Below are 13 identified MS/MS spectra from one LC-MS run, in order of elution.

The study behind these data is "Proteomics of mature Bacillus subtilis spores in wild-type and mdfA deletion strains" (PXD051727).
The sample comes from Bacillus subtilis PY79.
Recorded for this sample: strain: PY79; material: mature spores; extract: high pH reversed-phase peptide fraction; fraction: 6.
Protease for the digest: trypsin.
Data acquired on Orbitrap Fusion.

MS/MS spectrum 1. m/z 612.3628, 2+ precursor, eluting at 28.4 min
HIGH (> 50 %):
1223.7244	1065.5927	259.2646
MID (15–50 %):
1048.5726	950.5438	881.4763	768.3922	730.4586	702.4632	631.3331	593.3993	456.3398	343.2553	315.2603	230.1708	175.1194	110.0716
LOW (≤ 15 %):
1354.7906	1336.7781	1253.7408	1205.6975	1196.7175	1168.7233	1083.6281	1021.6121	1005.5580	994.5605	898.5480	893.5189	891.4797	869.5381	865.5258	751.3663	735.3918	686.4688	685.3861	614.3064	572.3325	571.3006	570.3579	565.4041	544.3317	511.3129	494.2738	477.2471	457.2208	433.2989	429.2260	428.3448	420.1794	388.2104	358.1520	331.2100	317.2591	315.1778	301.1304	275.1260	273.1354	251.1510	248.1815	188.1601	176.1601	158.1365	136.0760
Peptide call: (tmt)-LLHHYGVR
Confidence in the match: confident
Runners-up: -
Modifications: a TMT 6/10/11-plex tag on the N-terminus
Calculated monoisotopic mass: 1222.7138 Da
Precursor mass error: -2.2 ppm
Species: Bacillus subtilis
Peak identities: 1223.7244: p, 593.3993: b3, 230.1708: cleaved tag, 110.0716: Imm-H, 456.3398: b2, 343.2553: b1, 881.4763: y7, 730.4586: b4, 768.3922: y6, 950.5438: b6, 702.4632: a4, 631.3331: y5, 175.1194: y1, 315.2603: a1, 565.4041: a3, 494.2738: y4, 614.3064: y5-NH3, 893.5189: b5, 865.5258: a5, 428.3448: a2, 477.2471: y4-NH3, 331.2100: y3, 751.3663: y6-NH3, 457.2208: int HYGV, 388.2104: int LHH, 136.0760: Imm-Y, 358.1520: int HYG
Probable co-eluting peptide: (tmt)-SK(tmt)SHANIGTIGHVDHGK(tmt) [z=4] - 433.2989: y2, 570.3579: y3, 685.3861: y4, 898.5480: b4, 1083.6281: b6, 1196.7175: b7, 1253.7408: b8, 1354.7906: b9

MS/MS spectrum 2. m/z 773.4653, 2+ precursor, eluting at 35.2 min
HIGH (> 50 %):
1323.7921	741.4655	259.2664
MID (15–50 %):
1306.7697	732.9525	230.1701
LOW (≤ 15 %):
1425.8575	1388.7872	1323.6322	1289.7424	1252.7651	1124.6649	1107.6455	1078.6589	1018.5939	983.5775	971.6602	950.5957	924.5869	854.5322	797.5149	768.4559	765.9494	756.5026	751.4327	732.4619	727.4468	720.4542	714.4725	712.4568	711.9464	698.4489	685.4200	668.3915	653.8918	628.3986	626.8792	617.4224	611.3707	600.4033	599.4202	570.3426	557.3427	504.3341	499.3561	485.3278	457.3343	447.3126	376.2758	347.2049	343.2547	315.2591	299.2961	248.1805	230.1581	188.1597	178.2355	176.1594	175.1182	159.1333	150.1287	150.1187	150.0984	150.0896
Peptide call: (tmt)-LREGM(ox)PIGAK(tmt)
Confidence in the match: fairly confident
Runners-up: -
Modifications: a TMT 6/10/11-plex tag on the N-terminus, oxidation on M5 and a TMT 6/10/11-plex tag on K10
Calculated monoisotopic mass: 1544.9114 Da
Precursor mass error: +3.0 ppm
Species: Bacillus subtilis
Peak identities: 741.4655: p-CH4SO^2, 230.1701: cleaved tag, 714.4725: y5, 504.3341: y3, 376.2758: y1, 600.4033: a3, 315.2591: a1, 854.5322: y7-CH4SO, 768.4559: b5-CH4SO, 499.3561: b2, 447.3126: y2, 983.5775: y8-CH4SO, 668.3915: b4-NH3, 628.3986: b3, 685.4200: b4, 343.2547: b1, 611.3707: b3-NH3, 617.4224: y4

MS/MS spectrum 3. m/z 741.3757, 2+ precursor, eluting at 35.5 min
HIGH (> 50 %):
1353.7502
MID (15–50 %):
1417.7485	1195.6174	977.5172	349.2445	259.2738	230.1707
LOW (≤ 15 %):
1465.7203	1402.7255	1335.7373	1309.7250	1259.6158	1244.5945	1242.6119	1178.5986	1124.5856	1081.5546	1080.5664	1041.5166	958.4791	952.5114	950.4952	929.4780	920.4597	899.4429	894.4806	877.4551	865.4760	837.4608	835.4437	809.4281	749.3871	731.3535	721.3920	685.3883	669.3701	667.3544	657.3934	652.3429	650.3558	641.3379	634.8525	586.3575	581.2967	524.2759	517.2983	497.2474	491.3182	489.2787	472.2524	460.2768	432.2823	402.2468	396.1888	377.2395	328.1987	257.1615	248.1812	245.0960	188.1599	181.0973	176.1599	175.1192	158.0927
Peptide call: (tmt)-FM(ox)GPAPM(ox)SQVR
Confidence in the match: confident
Runners-up: -
Modifications: a TMT 6/10/11-plex tag on the N-terminus, oxidation on M2 and oxidation on M7
Calculated monoisotopic mass: 1480.7369 Da
Precursor mass error: -0.1 ppm
Species: Bacillus subtilis
Peak identities: 349.2445: a1, 230.1707: cleaved tag, 685.3883: b5-CH4SO, 894.4806: y9-CH4SO, 377.2395: b1, 749.3871: b5, 837.4608: y8-CH4SO, 175.1192: y1, 669.3701: y6-CH4SO, 517.2983: b3-CH4SO, 460.2768: b2-CH4SO, 402.2468: y3, 489.2787: y4, 721.3920: a5, 581.2967: b3, 472.2524: y4-NH3, 1041.5166: y10-CH4SO, 257.1615: y2-NH3, 158.0927: y1-NH3, 524.2759: b2, 958.4791: y9, 929.4780: b7-CH4SO

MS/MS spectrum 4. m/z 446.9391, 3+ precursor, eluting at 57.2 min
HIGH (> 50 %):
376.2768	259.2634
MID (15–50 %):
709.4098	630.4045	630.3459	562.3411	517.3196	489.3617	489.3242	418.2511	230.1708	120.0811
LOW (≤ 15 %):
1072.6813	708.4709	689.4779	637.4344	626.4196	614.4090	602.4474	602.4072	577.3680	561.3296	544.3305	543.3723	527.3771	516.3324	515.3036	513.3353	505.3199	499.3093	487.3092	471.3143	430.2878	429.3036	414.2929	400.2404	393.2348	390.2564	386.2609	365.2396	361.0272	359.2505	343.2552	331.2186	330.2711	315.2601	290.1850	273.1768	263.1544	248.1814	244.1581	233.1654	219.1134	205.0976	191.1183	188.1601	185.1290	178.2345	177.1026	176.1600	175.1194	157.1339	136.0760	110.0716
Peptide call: (tmt)-TSVIFGEK(tmt)
Confidence in the match: confident
Runners-up: -
Modifications: a TMT 6/10/11-plex tag on the N-terminus and a TMT 6/10/11-plex tag on K8
Calculated monoisotopic mass: 1337.7960 Da
Precursor mass error: -0.4 ppm
Species: Bacillus subtilis
Peak identities: 376.2768: y1, 517.3196: b3, 120.0811: Imm-F, 562.3411: y3, 230.1708: cleaved tag, 418.2511: b2, 489.3242: a3, 630.4045: b4, 709.4098: y4, 505.3199: y2, 499.3093: b3-H2O, 177.1026: int FG-CO, 487.3092: y2-H2O, 400.2404: b2-H2O, 331.2186: b1, 390.2564: a2, 602.4072: a4, 205.0976: int FG, 544.3305: y3-H2O, 359.2505: y1-NH3, 244.1581: y2-H2O^2

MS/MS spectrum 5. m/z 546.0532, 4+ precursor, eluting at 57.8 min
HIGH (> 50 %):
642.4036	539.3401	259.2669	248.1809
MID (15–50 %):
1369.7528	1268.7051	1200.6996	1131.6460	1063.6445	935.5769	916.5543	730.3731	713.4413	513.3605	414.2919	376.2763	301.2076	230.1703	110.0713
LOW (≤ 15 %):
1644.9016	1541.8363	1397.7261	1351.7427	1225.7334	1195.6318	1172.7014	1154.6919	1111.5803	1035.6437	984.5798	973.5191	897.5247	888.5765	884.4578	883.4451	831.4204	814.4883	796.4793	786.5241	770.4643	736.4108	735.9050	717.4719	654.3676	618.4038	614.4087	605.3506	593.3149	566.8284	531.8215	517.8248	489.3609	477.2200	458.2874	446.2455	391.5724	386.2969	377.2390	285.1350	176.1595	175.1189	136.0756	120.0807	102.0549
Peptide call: (tmt)-AK(tmt)QEFHVGNLYFNR
Confidence in the match: fairly confident
Runners-up: -
Modifications: a TMT 6/10/11-plex tag on the N-terminus and a TMT 6/10/11-plex tag on K2
Calculated monoisotopic mass: 2180.1897 Da
Precursor mass error: -2.7 ppm
Species: Bacillus subtilis
Peak identities: 110.0713: Imm-H, 230.1703: cleaved tag, 301.2076: b1, 458.2874: b4^2, 136.0756: Imm-Y, 102.0549: Imm-E, 120.0807: Imm-F, 531.8215: b5^2, 175.1189: y1, 883.4451: y7, 786.5241: b3

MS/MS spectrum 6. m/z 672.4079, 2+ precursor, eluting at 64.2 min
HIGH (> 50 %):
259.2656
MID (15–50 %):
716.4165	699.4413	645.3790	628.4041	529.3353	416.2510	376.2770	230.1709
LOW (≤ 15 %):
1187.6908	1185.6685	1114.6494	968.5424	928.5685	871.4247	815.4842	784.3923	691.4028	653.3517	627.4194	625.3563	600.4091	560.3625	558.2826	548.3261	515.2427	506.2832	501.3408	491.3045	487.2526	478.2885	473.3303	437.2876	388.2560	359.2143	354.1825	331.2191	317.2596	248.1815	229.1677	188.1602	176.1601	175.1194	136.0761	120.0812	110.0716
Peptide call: (tmt)-WLVAPGDK(tmt)
Confidence in the match: confident
Runners-up: -
Modifications: a TMT 6/10/11-plex tag on the N-terminus and a TMT 6/10/11-plex tag on K8
Calculated monoisotopic mass: 1342.8015 Da
Precursor mass error: -0.2 ppm
Species: Bacillus subtilis
Peak identities: 230.1709: cleaved tag, 645.3790: y4, 529.3353: b2, 416.2510: b1, 628.4041: b3, 376.2770: y1, 716.4165: y5, 699.4413: b4, 388.2560: a1, 815.4842: y6, 928.5685: y7, 501.3408: a2, 600.4091: a3, 968.5424: b7, 548.3261: y3, 491.3045: y2

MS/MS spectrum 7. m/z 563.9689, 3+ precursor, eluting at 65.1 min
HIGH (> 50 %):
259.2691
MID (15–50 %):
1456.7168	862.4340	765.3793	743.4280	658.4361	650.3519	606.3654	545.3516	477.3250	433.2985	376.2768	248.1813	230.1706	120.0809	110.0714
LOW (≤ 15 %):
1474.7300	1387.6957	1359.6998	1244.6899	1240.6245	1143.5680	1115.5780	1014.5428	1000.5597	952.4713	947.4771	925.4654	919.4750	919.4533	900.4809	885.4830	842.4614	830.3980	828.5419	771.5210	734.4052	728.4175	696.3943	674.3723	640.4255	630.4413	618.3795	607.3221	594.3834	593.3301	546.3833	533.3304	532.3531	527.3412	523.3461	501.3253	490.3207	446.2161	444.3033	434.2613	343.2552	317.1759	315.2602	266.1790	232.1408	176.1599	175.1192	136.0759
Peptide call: (tmt)-FGVYNDFGANK(tmt)
Confidence in the match: fairly confident
Runners-up: -
Modifications: a TMT 6/10/11-plex tag on the N-terminus and a TMT 6/10/11-plex tag on K11
Calculated monoisotopic mass: 1688.8928 Da
Precursor mass error: -4.7 ppm
Species: Bacillus subtilis
Peak identities: 230.1706: cleaved tag, 376.2768: y1, 120.0809: Imm-F, 925.4654: b6, 533.3304: b3, 618.3795: y4, 490.3207: y2, 136.0759: Imm-Y, 696.3943: b4, 434.2613: b2

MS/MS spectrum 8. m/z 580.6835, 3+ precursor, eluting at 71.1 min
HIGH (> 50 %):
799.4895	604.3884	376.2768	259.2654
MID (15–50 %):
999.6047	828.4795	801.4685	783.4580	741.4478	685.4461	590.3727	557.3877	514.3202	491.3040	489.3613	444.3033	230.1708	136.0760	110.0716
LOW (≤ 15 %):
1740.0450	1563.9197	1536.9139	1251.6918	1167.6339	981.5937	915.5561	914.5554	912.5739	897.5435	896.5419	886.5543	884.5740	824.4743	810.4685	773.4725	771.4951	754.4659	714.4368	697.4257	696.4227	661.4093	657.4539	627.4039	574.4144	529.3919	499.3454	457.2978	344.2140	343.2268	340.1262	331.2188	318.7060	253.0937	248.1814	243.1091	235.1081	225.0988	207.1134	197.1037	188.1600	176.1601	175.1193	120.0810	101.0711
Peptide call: (tmt)-TLLQNISHDLK(tmt)
Confidence in the match: confident
Runners-up: -
Modifications: a TMT 6/10/11-plex tag on the N-terminus and a TMT 6/10/11-plex tag on K11
Calculated monoisotopic mass: 1739.0347 Da
Precursor mass error: -3.5 ppm
Species: Bacillus subtilis
Peak identities: 799.4895: b5, 376.2768: y1, 604.3884: y3, 489.3613: y2, 557.3877: b3, 685.4461: b4, 741.4478: y4, 444.3033: b2, 828.4795: y5, 230.1708: cleaved tag, 110.0716: Imm-H, 999.6047: b7, 912.5739: b6, 1740.0450: p, 225.0988: int SH, 771.4951: a5, 331.2188: b1, 253.0937: int HD, 1251.6918: b9, 696.4227: y10-H2O^2, 340.1262: int SHD, 101.0711: Imm-Q, 981.5937: b7-H2O, 810.4685: y5-H2O, 884.5740: a6, 529.3919: a3, 657.4539: a4, 197.1037: int SH-CO, 243.1091: int QN

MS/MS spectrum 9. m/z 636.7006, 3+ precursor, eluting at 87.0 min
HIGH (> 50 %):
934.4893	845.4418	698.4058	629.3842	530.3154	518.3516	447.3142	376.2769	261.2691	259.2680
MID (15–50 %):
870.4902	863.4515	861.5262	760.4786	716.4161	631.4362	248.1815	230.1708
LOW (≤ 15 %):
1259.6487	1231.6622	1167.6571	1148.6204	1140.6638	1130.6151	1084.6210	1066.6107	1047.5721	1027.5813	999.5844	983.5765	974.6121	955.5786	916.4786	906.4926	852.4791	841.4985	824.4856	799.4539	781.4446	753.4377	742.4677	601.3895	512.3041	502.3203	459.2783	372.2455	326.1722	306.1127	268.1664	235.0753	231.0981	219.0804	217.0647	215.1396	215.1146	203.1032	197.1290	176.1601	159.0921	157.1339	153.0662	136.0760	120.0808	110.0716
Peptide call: (tmt)-AASAVSM(ox)ALTEIAAK(tmt)
Confidence in the match: confident
Runners-up: -
Modifications: a TMT 6/10/11-plex tag on the N-terminus, oxidation on M7 and a TMT 6/10/11-plex tag on K15
Calculated monoisotopic mass: 1907.0803 Da
Precursor mass error: -0.2 ppm
Species: Bacillus subtilis
Peak identities: 629.3842: b5, 698.4058: b6-H2O, 518.3516: y3, 447.3142: y2, 845.4418: b7-H2O, 934.4893: b8, 530.3154: b4, 376.2769: y1, 716.4161: b6, 863.4515: b7, 631.4362: y4, 230.1708: cleaved tag, 861.5262: y6, 870.4902: b8-CH4SO, 760.4786: y5, 217.0647: int SM(ox)-H2O, 799.4539: b7-CH4SO, 459.2783: b3, 1148.6204: b10, 601.3895: a5, 231.0981: int TE, 215.1396: int LT, 1047.5721: b9, 306.1127: int SM(ox)A, 1084.6210: b10-CH4SO, 916.4786: b8-H2O, 235.0753: int SM(ox), 197.1290: int LT-H2O, 742.4677: y5-H2O, 1130.6151: b10-H2O, 502.3203: a4, 983.5765: b9-CH4SO, 512.3041: b4-H2O, 906.4926: a8, 372.2455: b2, 974.6121: y7, 203.1032: int TE-CO, 1259.6487: b11-H2O, 219.0804: int M(ox)A

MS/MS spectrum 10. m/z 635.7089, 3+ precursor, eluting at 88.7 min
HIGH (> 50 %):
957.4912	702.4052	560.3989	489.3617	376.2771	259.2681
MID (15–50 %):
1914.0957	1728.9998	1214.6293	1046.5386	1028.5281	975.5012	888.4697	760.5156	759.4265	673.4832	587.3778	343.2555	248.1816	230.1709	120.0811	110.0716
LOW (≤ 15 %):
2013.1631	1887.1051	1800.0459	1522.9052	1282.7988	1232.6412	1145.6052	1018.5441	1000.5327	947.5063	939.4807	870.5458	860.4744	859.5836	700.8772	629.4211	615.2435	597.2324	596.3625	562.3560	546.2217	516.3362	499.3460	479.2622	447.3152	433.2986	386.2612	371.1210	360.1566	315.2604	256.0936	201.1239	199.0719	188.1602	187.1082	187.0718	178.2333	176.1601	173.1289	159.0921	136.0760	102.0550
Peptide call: (tmt)-IPFDGESAVSIALK(tmt)
Confidence in the match: confident
Runners-up: -
Modifications: a TMT 6/10/11-plex tag on the N-terminus and a TMT 6/10/11-plex tag on K14
Calculated monoisotopic mass: 1904.1025 Da
Precursor mass error: +1.3 ppm
Species: Bacillus subtilis
Peak identities: 560.3989: y3, 376.2771: y1, 489.3617: y2, 957.4912: b7-H2O, 702.4052: b4, 343.2555: b1, 230.1709: cleaved tag, 760.5156: y5, 1046.5386: b8, 759.4265: b5, 888.4697: b6, 975.5012: b7, 1214.6293: b10-H2O, 587.3778: b3, 673.4832: y4, 120.0811: Imm-F, 1028.5281: b8-H2O, 315.2604: a1, 173.1289: int SI-CO, 1018.5441: a8, 859.5836: y6, 102.0550: Imm-E, 187.0718: int GE, 1145.6052: b9, 1232.6412: b10, 201.1239: int SI, 360.1566: int PFD, 860.4744: a6, 947.5063: a7, 546.2217: int PFDGE, 187.1082: int VS

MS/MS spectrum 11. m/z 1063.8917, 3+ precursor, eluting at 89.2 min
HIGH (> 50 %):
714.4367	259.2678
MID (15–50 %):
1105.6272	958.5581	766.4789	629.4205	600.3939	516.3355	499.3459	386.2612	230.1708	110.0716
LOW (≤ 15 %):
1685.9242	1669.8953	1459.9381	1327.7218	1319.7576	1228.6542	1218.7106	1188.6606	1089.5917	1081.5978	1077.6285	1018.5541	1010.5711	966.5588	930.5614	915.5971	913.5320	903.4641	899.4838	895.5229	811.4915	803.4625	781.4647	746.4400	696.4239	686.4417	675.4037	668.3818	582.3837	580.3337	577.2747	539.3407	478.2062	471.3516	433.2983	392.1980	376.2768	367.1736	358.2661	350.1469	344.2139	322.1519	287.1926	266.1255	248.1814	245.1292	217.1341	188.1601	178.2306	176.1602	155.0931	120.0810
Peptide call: (tmt)-IGQFAGAGSAVPVTGFANSM(ox)ASAALEYK(tmt)
Confidence in the match: fairly confident
Runners-up: -
Modifications: a TMT 6/10/11-plex tag on the N-terminus, oxidation on M20 and a TMT 6/10/11-plex tag on K28
Calculated monoisotopic mass: 3188.6582 Da
Precursor mass error: -1.5 ppm
Species: Bacillus subtilis
Peak identities: 230.1708: cleaved tag, 376.2768: y1, 1228.6542: y9, 358.2661: y1-H2O, 1089.5917: b10, 1188.6606: b11, 120.0810: Imm-F, 1018.5541: b9, 539.3407: y2, 668.3818: y3, 803.4625: b6, 746.4400: b5, 1010.5711: y7, 675.4037: b4, 781.4647: y4
Probable co-eluting peptide: (tmt)-GVITNPFFLTPDHQVFDAEHLM(ox)GK(tmt) [z=3] - 386.2612: b2, 433.2983: y2, 499.3459: b3, 580.3337: y3, 600.3939: b4, 714.4367: b5, 811.4915: b6, 958.5581: b7, 1105.6272: b8, 1218.7106: b9, 1319.7576: b10

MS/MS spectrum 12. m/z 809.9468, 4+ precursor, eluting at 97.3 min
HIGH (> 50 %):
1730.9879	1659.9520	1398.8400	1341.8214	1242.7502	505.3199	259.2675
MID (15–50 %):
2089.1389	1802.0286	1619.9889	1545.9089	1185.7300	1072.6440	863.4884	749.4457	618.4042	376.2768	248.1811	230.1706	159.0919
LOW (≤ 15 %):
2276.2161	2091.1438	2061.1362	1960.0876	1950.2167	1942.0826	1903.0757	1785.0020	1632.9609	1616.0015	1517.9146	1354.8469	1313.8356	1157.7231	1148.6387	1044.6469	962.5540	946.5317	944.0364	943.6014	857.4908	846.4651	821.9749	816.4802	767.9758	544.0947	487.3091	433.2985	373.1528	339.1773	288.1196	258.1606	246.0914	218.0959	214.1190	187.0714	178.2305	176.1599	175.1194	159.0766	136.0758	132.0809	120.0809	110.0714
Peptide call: (tmt)-LK(tmt)NEEIGVGFNAATGEWVNMIEK(tmt)
Confidence in the match: confident
Runners-up: -
Modifications: a TMT 6/10/11-plex tag on the N-terminus, a TMT 6/10/11-plex tag on K2 and a TMT 6/10/11-plex tag on K23
Calculated monoisotopic mass: 3235.7520 Da
Precursor mass error: +1.9 ppm
Species: Bacillus subtilis
Peak identities: 1730.9879: b12, 1398.8400: b9, 1659.9520: b11, 1242.7502: b7, 1341.8214: b8, 505.3199: y2, 159.0919: Imm-W, 863.4884: y5, 618.4042: y3, 1072.6440: b5, 1185.7300: b6, 2089.1389: b16, 1545.9089: b10, 376.2768: y1, 230.1706: cleaved tag, 1802.0286: b13, 749.4457: y4, 120.0809: Imm-F, 962.5540: y6, 1517.9146: a10, 1960.0876: b15, 1903.0757: b14, 2061.1362: a16, 1044.6469: a5, 1942.0826: b15-H2O, 846.4651: y5-NH3, 943.6014: b4, 1785.0020: b13-NH3, 373.1528: int GEW, 1148.6387: y7, 487.3091: y2-H2O, 857.4908: b12-NH3^2, 214.1190: int VN, 288.1196: int TGE, 159.0766: int TG, 187.0714: int GE, 246.0914: int NM, 218.0959: int NM-CO

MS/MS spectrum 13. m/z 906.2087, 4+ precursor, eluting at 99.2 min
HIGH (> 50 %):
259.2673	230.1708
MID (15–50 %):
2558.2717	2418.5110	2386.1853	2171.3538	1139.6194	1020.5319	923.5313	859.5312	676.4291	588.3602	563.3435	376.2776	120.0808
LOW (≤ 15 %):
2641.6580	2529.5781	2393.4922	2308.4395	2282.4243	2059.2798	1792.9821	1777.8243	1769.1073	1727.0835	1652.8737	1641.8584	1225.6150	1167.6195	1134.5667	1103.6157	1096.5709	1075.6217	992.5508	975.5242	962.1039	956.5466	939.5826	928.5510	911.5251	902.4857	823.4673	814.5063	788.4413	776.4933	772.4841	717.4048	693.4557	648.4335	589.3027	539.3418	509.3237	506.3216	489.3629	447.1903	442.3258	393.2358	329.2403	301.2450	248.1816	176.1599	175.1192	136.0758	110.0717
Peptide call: (tmt)-YIGIM(ox)M(ox)NFFGVPSFDGIFVEGHNAEPDK(tmt)
Confidence in the match: fairly confident
Runners-up: -
Modifications: a TMT 6/10/11-plex tag on the N-terminus, oxidation on M5, oxidation on M6 and a TMT 6/10/11-plex tag on K28
Calculated monoisotopic mass: 3620.7726 Da
Precursor mass error: +9.1 ppm
Species: Bacillus subtilis
Peak identities: 230.1708: cleaved tag, 376.2776: y1, 588.3602: y3, 676.4291: b4, 563.3435: b3, 120.0808: Imm-F, 1167.6195: b8-CH4SO, 902.4857: y6, 788.4413: y5, 110.0717: Imm-H, 1096.5709: y8, 717.4048: y4, 136.0758: Imm-Y, 506.3216: b2, 393.2358: b1, 1225.6150: y9, 447.1903: int PSFD, 648.4335: a4, 823.4673: b5, 1641.8584: y13